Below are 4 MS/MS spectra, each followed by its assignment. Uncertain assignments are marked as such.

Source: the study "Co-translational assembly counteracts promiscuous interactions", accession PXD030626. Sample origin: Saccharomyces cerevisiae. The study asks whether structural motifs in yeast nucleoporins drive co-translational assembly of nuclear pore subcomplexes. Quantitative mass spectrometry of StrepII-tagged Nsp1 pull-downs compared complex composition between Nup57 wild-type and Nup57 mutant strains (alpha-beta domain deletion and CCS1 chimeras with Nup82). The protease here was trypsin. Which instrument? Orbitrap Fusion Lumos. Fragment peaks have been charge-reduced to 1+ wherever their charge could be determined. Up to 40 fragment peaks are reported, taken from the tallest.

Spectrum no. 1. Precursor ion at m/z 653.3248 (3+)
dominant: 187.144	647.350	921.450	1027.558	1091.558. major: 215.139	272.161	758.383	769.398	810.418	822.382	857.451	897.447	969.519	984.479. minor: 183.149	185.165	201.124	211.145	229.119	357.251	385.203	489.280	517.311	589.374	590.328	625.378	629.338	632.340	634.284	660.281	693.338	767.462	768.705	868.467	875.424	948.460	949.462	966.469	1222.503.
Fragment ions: 489.280: y(5); 590.328: y(6) +T; 647.350: y(7) +G; 810.418: y(8) +Y; 897.447: y(9) +S; 984.479: y(10) +S; 875.424: b(8); 629.338: y(7)-H2O; 966.469: y(10)-H2O; 185.165: a(2)
Plausible peptides:
#1 VLQEAGYNVSSYGTGSAVR (very likely, 90%)
Modified residues: none
Cleavages seen: 7 of 18

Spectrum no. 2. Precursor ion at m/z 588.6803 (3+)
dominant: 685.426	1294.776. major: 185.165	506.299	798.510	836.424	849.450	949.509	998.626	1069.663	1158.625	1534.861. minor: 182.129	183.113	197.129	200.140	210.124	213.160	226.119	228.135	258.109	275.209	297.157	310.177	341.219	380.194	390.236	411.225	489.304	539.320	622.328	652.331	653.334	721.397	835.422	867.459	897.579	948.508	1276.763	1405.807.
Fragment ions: 275.209: y(2) +KK; 390.236: y(3) +D; 489.304: y(4) +V; 685.426: y(6) +PV; 798.510: y(7) +L; 897.579: y(8) +V; 998.626: y(9) +T; 1069.663: y(10) +A; 1294.776: y(12) +PQ; 213.160: b(2) +VI; 341.219: b(3) +Q; 867.459: b(8); 1276.763: y(12)-H2O; 1405.807: y(13)-H2O; 1534.861: y(14)-NH3; 849.450: b(8)-H2O; 949.509: b(9)-NH3; 185.165: a(2); 197.129: int PV; 226.119: int PQ; 258.109: int QE; 297.157: int PQA; 411.225: int PVVD; 539.320: int PVVDK
Plausible peptides:
#1 VIQEPQATVLPVVDKK (near certain, 99%)
Modified residues: none
Cleavages seen: 11 of 15

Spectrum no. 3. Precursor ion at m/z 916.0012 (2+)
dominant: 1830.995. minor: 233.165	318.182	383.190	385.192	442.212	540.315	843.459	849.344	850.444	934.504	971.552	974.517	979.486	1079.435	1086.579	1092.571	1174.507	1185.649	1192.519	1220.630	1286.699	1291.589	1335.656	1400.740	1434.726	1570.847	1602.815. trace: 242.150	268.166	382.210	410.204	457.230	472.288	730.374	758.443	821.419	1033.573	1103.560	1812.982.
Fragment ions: 318.182: y(3) +GNK; 1400.740: b(12); 1570.847: b(14) +LG; 850.444: y(15)-H2O(2+); 1830.995: precursor
Plausible peptides:
#1 LYVDQTEPVKQVLGNK (long shot, 30%)

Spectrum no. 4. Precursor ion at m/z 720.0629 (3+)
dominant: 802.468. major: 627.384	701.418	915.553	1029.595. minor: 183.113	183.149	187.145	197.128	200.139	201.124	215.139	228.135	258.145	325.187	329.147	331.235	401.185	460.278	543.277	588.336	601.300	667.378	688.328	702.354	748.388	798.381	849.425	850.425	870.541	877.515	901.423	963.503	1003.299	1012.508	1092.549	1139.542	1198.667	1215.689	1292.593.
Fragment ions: 331.235: y(3) +ALK; 460.278: y(4) +E; 588.336: y(5) +Q; 701.418: y(6) +L; 802.468: y(7) +T; 915.553: y(8) +I; 1029.595: y(9) +N; 1215.689: y(11) +SV; 215.139: b(2) +LT; 667.378: b(6); 1198.667: y(11)-NH3; 197.128: b(2)-H2O; 325.187: b(3)-H2O; 1012.508: b(9)-H2O; 187.145: a(2); 200.139: int IN-CO; 228.135: int IN; 329.147: int QEA; 601.300: int PINFE; 688.328: int PINFES
Plausible peptides:
#1 LTQPINFESVNITLQEALK (near certain, 99%)
Modified residues: none
Cleavages seen: 10 of 18